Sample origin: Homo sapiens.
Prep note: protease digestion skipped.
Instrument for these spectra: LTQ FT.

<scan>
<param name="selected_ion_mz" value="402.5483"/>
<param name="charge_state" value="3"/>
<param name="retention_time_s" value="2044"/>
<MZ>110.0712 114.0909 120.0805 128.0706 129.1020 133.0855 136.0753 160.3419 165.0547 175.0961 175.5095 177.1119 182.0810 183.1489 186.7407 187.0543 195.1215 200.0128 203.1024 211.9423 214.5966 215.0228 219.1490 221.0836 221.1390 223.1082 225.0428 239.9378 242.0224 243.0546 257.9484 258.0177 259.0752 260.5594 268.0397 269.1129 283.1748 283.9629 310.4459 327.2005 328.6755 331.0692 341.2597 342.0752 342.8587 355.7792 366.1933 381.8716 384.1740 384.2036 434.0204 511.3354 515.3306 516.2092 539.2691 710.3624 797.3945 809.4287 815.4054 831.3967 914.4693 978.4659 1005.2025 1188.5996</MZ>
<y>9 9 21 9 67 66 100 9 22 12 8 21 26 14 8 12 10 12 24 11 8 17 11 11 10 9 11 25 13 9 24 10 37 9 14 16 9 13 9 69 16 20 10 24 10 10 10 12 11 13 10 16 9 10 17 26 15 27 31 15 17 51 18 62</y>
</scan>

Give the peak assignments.
182.0810: y1+ +Y, 269.1129: y2+ +S, 831.3967: y6+, 978.4659: y7+ +F, 539.2691: y8++ +V, 809.4287: b6+, 120.0805: imm. F, 136.0753: imm. Y

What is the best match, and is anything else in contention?
1. KVFDRYKSY, probability 99%

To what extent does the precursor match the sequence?
The error is -0.8 ppm relative to the theoretical m/z of 402.5486.

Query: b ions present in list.
b6.

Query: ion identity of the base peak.
Peak at m/z 136.0753, assigned imm. Y: the immonium ion of tyrosine.